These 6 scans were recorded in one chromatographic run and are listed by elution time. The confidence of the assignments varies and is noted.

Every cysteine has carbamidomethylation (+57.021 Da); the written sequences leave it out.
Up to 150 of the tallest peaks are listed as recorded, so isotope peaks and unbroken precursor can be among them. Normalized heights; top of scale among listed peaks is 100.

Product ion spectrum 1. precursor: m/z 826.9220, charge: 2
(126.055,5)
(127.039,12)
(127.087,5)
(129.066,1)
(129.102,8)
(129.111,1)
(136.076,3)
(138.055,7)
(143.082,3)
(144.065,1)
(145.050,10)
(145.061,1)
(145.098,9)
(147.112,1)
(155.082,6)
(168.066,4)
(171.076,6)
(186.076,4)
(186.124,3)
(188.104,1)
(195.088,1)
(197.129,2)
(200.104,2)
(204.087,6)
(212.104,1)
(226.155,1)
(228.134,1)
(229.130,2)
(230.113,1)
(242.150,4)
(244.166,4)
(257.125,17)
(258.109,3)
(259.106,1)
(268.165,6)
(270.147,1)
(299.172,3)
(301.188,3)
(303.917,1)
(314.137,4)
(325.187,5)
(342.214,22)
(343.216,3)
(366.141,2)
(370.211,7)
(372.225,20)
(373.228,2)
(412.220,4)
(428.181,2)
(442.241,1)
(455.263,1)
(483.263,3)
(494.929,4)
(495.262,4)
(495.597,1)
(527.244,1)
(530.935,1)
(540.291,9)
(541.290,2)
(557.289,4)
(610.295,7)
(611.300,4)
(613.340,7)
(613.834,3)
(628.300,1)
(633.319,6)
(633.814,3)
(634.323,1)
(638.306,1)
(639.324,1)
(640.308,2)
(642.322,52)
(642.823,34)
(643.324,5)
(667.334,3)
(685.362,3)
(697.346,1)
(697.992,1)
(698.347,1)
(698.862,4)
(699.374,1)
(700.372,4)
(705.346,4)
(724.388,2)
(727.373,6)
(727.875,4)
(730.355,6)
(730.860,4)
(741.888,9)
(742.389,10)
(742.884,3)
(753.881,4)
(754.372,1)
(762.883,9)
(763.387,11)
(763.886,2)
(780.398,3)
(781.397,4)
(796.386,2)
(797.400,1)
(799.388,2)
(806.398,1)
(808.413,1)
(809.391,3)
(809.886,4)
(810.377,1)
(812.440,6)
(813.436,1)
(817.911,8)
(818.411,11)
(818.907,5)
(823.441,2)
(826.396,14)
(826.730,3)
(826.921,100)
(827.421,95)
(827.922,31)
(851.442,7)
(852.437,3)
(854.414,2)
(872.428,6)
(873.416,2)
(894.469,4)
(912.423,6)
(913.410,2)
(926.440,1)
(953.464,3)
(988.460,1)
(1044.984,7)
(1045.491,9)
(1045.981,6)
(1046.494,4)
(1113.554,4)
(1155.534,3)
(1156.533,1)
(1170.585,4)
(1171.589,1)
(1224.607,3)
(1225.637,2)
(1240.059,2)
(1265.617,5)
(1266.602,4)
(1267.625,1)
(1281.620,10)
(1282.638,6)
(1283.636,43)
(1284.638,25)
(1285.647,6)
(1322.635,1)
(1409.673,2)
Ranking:
1. QQLQM(+15.99)EVKMLSSSK | 55%
2. QQLQMEVKM(+15.99)LSSSK | 15%
Fragment assignments under the best match: 129.102 y1-H2O, 147.112 y1, 229.130 a2, 257.125 b2, 342.214 a3, 343.216 a3 isotope, 370.211 b3, 373.228 internal-KML, 633.319 y11-H2O²⁺, 642.322 y11²⁺, 642.823 y11²⁺ isotope, 643.324 y11²⁺ 2nd isotope, 698.862 y12²⁺, 754.372 y13-NH3²⁺, 817.911 p-H2O²⁺, 818.411 p-NH3²⁺, 818.907 p-NH3²⁺ isotope, 826.921 p²⁺, 827.421 p²⁺ isotope, 827.922 p²⁺ 2nd isotope, 873.416 b7, 1265.617 y11-H2O, 1266.602 y11-NH3, 1283.636 y11, 1284.638 y11 isotope, 1285.647 y11 2nd isotope

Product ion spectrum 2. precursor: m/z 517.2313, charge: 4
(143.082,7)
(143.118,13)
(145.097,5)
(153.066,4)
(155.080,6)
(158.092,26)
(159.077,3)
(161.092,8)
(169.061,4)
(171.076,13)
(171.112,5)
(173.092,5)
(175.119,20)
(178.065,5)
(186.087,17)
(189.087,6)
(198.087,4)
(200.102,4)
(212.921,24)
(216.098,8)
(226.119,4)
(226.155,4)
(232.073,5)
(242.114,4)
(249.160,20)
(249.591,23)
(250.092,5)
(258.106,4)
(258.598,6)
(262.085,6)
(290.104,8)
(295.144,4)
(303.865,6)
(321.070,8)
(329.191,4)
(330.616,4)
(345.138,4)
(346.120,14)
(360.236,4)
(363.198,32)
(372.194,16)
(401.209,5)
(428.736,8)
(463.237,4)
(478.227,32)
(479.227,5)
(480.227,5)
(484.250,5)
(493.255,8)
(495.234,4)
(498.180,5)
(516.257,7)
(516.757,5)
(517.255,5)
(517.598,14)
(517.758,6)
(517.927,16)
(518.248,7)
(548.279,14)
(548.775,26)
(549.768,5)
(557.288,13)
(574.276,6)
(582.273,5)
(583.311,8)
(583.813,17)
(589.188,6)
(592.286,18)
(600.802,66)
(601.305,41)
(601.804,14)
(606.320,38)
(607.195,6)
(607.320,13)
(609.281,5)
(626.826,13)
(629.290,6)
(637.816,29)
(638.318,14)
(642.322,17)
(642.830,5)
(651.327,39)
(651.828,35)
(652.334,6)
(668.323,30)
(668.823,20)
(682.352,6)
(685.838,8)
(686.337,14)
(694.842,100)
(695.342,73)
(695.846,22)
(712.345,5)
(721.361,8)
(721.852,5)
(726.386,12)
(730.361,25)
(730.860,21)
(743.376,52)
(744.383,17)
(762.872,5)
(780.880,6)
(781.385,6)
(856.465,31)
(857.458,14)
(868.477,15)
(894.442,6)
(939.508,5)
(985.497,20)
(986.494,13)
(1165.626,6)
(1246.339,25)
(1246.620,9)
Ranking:
1. NACCTASTSQELHKDTSR | 99%
Fragment assignments: 145.097 internal-TA-CO, 155.080 internal-TA-H2O, 158.092 a2, 159.077 internal-AS, 161.092 internal-ST-CO, 169.061 b2-NH3, 171.076 internal-ST-H2O, 173.092 internal-TA, 175.119 y1, 186.087 b2, 189.087 internal-ST, 198.087 internal-SQ-H2O, 216.098 internal-SQ, 232.073 internal-AC, 262.085 internal-CT, 321.070 internal-CC, 345.138 internal-SQE, 346.120 b3, 363.198 y3, 372.194 y6²⁺, 428.736 y7²⁺, 478.227 y4, 479.227 y4 isotope, 484.250 y8-H2O²⁺, 493.255 y8²⁺, 548.279 y9-H2O²⁺, 548.775 y9-NH3²⁺, 557.288 y9²⁺, 574.276 y15³⁺, 589.188 b5-H2O, 592.286 y10-NH3²⁺, 600.802 y10²⁺, 601.305 y10²⁺ isotope, 601.804 y10²⁺ 2nd isotope, 606.320 y5, 607.195 b5, 607.320 y5 isotope, 642.322 y11-H2O²⁺, 642.830 y11-H2O²⁺ isotope, 651.327 y11²⁺, 651.828 y11²⁺ isotope, 652.334 y11²⁺ 2nd isotope, 685.838 y12-H2O²⁺, 686.337 y12-NH3²⁺, 694.842 y12²⁺, 695.342 y12²⁺ isotope, 695.846 y12²⁺ 2nd isotope, 721.361 y13-H2O²⁺, 721.852 y13-NH3²⁺, 730.361 y13²⁺, 730.860 y13²⁺ isotope, 743.376 y6, 744.383 y6 isotope, 780.880 y14²⁺, 781.385 y14²⁺ isotope, 856.465 y7, 985.497 y8, 986.494 y8 isotope

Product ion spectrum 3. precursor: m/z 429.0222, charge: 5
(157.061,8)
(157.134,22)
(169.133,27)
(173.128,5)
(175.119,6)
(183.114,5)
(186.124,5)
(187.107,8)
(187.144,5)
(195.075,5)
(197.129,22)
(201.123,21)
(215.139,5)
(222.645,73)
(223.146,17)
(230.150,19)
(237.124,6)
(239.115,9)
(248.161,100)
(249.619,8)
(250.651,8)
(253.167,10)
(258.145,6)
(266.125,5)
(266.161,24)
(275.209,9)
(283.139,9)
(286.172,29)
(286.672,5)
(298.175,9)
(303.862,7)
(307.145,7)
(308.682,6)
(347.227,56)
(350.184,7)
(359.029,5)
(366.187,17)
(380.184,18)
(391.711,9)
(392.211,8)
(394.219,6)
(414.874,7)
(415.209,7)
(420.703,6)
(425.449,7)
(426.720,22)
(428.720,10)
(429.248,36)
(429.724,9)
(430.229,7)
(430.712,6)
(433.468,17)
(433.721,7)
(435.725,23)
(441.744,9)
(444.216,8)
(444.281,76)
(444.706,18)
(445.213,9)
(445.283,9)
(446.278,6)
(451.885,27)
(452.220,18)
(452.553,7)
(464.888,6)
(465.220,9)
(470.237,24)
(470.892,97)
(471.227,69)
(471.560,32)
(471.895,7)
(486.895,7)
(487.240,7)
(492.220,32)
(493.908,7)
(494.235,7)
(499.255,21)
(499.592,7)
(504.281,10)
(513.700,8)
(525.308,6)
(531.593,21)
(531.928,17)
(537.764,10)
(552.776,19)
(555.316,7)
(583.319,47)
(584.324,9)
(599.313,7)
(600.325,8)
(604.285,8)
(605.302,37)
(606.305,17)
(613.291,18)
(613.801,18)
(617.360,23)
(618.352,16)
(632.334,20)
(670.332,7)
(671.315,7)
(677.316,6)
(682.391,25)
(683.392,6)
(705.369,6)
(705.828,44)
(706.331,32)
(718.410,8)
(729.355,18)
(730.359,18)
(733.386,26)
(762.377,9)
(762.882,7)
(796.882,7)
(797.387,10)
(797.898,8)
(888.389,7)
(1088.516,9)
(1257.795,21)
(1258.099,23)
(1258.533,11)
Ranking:
1. HKVYACEVTHQGLSSPVTK | 99%
Fragment assignments: 169.133 internal-PV-CO, 173.128 internal-VT-CO, 183.114 internal-VT-H2O, 197.129 internal-PV, 201.123 internal-VT, 222.645 y4²⁺, 223.146 y4²⁺ isotope, 230.150 y2-H2O, 239.115 internal-TH, 248.161 y2, 258.145 internal-GLS, 266.125 internal-HQ, 266.161 b2, 298.175 internal-PVT, 347.227 y3, 380.184 b6²⁺, 444.281 y4, 444.706 b7²⁺, 445.283 y4 isotope, 451.885 b11³⁺, 452.220 b11³⁺ isotope, 452.553 b11³⁺ 2nd isotope, 470.892 b12³⁺, 471.227 b12³⁺ isotope, 471.560 b12³⁺ 2nd isotope, 471.895 b12³⁺ 3rd isotope, 494.235 b8²⁺, 600.325 y6-H2O, 604.285 b10-H2O²⁺, 613.291 b10²⁺, 618.352 y6, 677.316 b11²⁺, 705.828 b12²⁺, 706.331 b12²⁺ isotope, 762.377 b13²⁺, 762.882 b13²⁺ isotope, 796.882 b14-H2O²⁺, 797.387 b14-NH3²⁺, 888.389 b7, 1088.516 b9
Looks chimeric with: LRTEGDGVYTLNDKK (4+), giving 275.209 y2, 504.281 y4, 617.360 y5, 718.410 y6, 729.355 b7

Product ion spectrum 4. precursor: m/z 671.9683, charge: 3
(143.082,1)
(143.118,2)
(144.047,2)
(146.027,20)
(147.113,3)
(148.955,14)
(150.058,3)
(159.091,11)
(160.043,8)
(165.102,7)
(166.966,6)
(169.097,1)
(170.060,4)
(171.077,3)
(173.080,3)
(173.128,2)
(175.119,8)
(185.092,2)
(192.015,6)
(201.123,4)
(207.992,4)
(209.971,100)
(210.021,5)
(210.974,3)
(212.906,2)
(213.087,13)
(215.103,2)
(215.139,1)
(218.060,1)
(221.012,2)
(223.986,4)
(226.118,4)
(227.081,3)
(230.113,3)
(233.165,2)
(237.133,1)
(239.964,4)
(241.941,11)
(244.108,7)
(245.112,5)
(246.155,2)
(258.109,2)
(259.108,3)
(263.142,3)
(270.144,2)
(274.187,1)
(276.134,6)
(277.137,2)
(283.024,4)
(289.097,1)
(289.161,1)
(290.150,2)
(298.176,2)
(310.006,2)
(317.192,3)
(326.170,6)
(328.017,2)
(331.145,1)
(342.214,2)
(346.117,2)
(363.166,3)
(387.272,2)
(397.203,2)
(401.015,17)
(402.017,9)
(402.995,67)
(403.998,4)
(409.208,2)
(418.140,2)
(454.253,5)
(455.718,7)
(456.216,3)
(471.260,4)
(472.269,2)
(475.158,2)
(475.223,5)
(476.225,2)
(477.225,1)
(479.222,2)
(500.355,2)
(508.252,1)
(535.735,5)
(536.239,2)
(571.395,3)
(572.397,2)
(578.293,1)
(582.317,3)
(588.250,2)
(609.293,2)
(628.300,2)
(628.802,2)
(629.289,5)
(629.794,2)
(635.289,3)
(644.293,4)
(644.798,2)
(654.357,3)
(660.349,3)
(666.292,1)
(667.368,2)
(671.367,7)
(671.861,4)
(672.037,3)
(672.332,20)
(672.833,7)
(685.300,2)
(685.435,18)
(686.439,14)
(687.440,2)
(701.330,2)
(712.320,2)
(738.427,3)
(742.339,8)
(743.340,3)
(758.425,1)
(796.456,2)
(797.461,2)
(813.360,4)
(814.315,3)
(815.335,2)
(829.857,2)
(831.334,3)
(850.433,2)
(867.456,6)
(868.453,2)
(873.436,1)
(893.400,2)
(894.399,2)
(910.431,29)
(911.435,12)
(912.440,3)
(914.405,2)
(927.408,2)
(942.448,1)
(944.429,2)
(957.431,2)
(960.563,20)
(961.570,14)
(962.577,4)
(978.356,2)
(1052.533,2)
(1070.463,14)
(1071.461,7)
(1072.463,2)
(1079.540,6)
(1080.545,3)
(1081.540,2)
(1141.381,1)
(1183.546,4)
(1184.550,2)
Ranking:
1. WGLGCQEICPACQHAAR | 99%
Fragment assignments: 159.091 immonium W, 175.119 y1, 244.108 b2, 246.155 y2, 317.192 y3, 331.145 internal-LGC, 346.117 internal-GCQ, 418.140 internal-CQE, 454.253 y4, 455.718 y8²⁺, 456.216 y8²⁺ isotope, 475.158 internal-GCQE, 535.735 y9²⁺, 536.239 y9²⁺ isotope, 666.292 p-NH3³⁺, 712.320 y12-NH3²⁺, 742.339 y6, 743.340 y6 isotope, 814.315 b7-NH3, 893.400 y8-NH3, 894.399 y8-NH3 isotope, 910.431 y8, 911.435 y8 isotope, 912.440 y8 2nd isotope, 914.405 y16²⁺, 927.408 b8-NH3, 944.429 b8, 1070.463 y9, 1071.461 y9 isotope, 1072.463 y9 2nd isotope, 1183.546 y10, 1184.550 y10 isotope

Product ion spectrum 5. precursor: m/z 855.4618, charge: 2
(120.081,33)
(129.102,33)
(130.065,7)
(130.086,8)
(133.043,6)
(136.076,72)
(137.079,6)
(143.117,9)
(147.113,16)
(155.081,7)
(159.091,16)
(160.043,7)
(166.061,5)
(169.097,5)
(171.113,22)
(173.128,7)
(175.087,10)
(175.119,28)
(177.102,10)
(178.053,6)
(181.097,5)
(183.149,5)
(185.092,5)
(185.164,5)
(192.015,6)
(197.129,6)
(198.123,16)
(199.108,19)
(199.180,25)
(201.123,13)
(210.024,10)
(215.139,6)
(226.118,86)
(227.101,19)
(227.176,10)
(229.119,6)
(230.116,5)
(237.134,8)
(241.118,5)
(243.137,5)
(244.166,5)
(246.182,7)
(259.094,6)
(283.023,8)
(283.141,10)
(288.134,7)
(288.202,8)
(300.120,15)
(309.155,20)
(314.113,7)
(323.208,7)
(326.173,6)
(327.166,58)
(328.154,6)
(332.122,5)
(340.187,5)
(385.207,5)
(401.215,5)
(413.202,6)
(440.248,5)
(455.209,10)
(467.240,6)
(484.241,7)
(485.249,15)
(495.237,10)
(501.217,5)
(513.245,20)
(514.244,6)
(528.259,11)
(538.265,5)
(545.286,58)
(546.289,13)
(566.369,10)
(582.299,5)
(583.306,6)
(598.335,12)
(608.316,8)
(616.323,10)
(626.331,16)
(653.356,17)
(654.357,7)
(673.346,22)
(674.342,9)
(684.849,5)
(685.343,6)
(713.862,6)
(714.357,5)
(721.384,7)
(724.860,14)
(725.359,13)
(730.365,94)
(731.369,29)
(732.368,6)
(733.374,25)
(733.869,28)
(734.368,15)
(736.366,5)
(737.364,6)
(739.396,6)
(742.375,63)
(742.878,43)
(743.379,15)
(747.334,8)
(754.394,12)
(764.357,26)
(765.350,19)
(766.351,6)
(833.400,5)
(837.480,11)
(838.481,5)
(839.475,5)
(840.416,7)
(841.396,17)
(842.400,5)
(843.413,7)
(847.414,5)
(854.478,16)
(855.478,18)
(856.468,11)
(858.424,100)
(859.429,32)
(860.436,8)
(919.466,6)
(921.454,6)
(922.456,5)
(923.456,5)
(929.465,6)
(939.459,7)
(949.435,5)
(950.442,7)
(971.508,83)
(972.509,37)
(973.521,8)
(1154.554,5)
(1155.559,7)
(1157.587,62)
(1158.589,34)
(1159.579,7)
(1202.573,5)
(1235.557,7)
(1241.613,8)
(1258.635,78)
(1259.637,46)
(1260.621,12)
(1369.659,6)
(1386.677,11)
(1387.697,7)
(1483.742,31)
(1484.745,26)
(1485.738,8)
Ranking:
1. LLPQTWLQGGAPCLR | 99%
Fragment assignments: 133.043 immonium C(cam), 159.091 immonium W, 169.097 internal-AP, 175.119 y1, 198.123 internal-PQ-CO, 199.180 a2, 226.118 internal-PQ, 227.176 b2, 283.141 internal-GGAP, 288.134 internal-TW, 288.202 y2, 309.155 internal-PQT-H2O, 327.166 internal-PQT, 401.215 internal-TWL, 440.248 internal-LPQT, 485.249 internal-WLQG, 513.245 internal-PQTW, 514.244 internal-PQTW isotope, 528.259 y4-NH3, 545.286 y4, 546.289 y4 isotope, 616.323 y5, 626.331 internal-PQTWL, 673.346 y6, 684.849 y12-H2O²⁺, 685.343 y12-NH3²⁺, 730.365 y7, 731.369 y7 isotope, 732.368 y7 2nd isotope, 733.374 y13-H2O²⁺, 733.869 y13-NH3²⁺, 734.368 y13-NH3²⁺ isotope, 742.375 y13²⁺, 742.878 y13²⁺ isotope, 743.379 y13²⁺ 2nd isotope, 841.396 y8-NH3, 842.400 y8-NH3 isotope, 858.424 y8, 859.429 y8 isotope, 860.436 y8 2nd isotope, 971.508 y9, 972.509 y9 isotope, 973.521 y9 2nd isotope, 1157.587 y10, 1158.589 y10 isotope, 1241.613 y11-NH3, 1258.635 y11, 1259.637 y11 isotope, 1369.659 y12-NH3, 1483.742 y13, 1484.745 y13 isotope, 1485.738 y13 2nd isotope

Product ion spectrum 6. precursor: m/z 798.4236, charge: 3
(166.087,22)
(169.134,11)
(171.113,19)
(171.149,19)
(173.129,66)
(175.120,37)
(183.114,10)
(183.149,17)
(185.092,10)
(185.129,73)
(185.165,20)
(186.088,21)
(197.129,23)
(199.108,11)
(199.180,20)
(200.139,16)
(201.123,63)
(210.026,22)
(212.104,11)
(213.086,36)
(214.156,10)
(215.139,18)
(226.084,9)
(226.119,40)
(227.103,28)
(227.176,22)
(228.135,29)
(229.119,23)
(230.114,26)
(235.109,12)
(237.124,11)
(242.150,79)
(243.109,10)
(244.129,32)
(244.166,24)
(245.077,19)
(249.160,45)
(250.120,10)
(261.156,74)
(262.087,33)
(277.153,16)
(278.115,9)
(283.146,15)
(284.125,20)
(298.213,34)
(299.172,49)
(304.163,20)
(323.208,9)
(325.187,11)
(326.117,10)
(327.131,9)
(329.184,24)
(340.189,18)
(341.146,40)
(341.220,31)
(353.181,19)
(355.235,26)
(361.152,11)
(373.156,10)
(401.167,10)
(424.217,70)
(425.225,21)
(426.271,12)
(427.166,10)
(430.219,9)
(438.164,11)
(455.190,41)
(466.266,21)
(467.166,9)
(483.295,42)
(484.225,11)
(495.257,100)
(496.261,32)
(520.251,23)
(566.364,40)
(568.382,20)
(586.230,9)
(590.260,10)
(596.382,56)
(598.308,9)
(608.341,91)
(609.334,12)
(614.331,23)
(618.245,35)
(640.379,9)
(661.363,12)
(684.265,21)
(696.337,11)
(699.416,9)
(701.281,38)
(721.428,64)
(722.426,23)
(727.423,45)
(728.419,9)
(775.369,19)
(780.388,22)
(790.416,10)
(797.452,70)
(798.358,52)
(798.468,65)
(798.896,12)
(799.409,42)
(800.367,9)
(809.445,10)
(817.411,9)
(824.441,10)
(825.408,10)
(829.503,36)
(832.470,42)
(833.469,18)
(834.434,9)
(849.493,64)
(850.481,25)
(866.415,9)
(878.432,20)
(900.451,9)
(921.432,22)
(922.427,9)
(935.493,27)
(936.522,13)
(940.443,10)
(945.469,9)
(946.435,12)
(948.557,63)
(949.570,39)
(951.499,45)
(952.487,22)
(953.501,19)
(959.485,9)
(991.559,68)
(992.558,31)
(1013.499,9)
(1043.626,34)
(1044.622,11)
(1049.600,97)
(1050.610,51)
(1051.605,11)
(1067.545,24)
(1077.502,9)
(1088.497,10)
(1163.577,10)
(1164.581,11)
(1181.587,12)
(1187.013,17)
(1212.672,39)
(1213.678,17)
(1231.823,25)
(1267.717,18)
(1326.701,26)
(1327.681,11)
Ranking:
1. AIIQGLMPDQNYTVQIIAYNK | 99%
Fragment assignments: 185.129 b2, 244.129 y2-NH3, 261.156 y2, 298.213 b3, 299.172 internal-IQG, 329.184 internal-TVQ, 341.146 internal-PDQ, 341.220 internal-VQI, 355.235 internal-IIQ, 424.217 y3, 425.225 y3 isotope, 426.271 b4, 455.190 internal-PDQN, 466.266 b5-NH3, 483.295 b5, 495.257 y4, 496.261 y4 isotope, 568.382 a6, 596.382 b6, 608.341 y5, 721.428 y6, 722.426 y6 isotope, 727.423 b7, 825.408 y14-NH3²⁺, 832.470 y7-NH3, 833.469 y7-NH3 isotope, 849.493 y7, 948.557 y8, 1049.600 y9, 1050.610 y9 isotope, 1051.605 y9 2nd isotope, 1067.545 b10, 1163.577 b11-H2O, 1164.581 b11-NH3, 1181.587 b11, 1212.672 y10, 1213.678 y10 isotope, 1326.701 y11

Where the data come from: The biological source of the sample is Homo sapiens. Recorded for this sample: material: dermis (de-epithelialized skin); extract: 0.5 M sodium chloride (loosely bound ECM fraction). The enzyme used for digestion was trypsin. Analysis was carried out on Q Exactive.